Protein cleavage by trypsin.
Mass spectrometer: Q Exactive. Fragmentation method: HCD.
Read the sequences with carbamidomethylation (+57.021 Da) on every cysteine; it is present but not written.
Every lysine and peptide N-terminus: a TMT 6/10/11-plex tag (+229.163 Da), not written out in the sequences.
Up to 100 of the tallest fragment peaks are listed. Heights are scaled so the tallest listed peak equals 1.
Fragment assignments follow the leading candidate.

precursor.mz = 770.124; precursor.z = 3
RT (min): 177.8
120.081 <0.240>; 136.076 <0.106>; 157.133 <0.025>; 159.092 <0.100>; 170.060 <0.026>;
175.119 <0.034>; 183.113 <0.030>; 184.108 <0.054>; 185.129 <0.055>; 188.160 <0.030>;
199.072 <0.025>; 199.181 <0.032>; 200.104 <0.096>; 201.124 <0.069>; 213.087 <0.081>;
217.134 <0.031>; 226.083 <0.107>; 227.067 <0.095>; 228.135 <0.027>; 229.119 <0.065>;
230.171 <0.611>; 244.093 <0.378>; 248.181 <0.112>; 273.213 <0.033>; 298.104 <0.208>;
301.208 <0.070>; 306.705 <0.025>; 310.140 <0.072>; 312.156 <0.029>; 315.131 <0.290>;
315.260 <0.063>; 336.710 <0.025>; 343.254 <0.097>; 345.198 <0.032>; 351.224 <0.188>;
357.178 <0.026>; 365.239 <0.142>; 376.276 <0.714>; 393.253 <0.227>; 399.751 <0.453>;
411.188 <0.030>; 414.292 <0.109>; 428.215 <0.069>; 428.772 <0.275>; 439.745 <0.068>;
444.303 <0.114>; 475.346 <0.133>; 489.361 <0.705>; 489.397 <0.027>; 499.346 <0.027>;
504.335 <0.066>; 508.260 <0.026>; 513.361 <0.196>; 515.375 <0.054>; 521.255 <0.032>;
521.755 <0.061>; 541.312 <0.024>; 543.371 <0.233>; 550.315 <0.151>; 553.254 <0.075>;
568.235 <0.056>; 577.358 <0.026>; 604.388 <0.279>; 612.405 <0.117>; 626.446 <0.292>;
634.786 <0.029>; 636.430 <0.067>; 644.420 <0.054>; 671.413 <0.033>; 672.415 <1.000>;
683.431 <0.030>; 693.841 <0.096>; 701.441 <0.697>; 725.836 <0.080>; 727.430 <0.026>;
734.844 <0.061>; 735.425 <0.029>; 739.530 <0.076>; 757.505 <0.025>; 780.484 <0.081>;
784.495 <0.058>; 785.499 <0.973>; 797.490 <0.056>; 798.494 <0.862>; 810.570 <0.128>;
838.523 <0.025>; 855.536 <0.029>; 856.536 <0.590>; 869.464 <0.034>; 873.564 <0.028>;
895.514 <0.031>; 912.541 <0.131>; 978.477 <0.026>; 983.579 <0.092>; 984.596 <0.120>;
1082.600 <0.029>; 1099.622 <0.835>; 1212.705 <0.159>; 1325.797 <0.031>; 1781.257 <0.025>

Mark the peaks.
y1+ 376.276; y2+ 489.361; y3+ 604.388; y4+ 701.441; y4++ 351.224; y5+ 798.494; y5++ 399.751; y6+ 912.541; y7+ 983.579; b1+ 343.254; b2+ 444.303; b3+ 543.371; b4+ 672.415; b5+ 785.499; b6+ 856.536; b7+ 984.596; b8+ 1099.622; b9+ 1212.705; b10+ 1325.797; y4-H2O+ 683.431; y5-H2O+ 780.484; y6-NH3+ 895.514; b6-H2O+ 838.523; b8-NH3+ 1082.600; a1+ 315.260; a3+ 515.375; a4+ 644.420; a5+ 757.505; internal LA-CO 157.133; internal TV-H2O 183.113; internal LA 185.129; internal AQ 200.104; internal TV 201.124; internal PD 213.087; internal VE 229.119; internal QD 244.093; internal PPD 310.140; internal AQD 315.131; internal QDL 357.178; internal LAQD 428.215; cleaved tag 230.171

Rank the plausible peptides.
  LTVELAQDLLANPPDLK: 99%

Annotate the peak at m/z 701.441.
Identity of m/z 701.441: y4+ - the last 4 residues (PDLK), charge 1+.